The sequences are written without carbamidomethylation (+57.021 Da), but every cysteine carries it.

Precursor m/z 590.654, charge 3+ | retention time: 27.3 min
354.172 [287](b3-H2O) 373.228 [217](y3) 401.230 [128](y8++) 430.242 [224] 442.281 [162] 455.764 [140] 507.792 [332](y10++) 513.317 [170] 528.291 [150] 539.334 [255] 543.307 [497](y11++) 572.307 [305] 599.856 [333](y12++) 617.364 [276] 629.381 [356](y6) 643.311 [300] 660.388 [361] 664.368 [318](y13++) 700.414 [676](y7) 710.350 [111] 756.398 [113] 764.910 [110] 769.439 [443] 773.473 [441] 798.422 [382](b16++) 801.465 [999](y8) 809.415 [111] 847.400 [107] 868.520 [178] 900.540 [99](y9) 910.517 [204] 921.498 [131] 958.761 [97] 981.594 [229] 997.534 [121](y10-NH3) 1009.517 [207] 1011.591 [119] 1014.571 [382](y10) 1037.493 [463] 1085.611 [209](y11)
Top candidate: ELEAELANVTAGAKPTR
Assignment confidence: 99%
Lower-ranked matches: none found
Modified residues: none
Formula: C75H128N22O27
Calculated mass: 1768.9319 Da
Matched intensity: 50%
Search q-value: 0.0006
Order not fixed by the main ion series: E1-A4, G12-K14, P15-T16

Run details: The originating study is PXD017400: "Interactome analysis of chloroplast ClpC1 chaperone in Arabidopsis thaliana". Sample from Arabidopsis thaliana. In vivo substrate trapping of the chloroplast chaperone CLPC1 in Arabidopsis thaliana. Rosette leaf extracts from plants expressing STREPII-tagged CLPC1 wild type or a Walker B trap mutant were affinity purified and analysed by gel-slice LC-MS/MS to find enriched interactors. The sample: material: rosette leaf, StrepTactin affinity eluate. Proteolysis was carried out with trypsin. Tandem mass spectra were obtained on Q Exactive.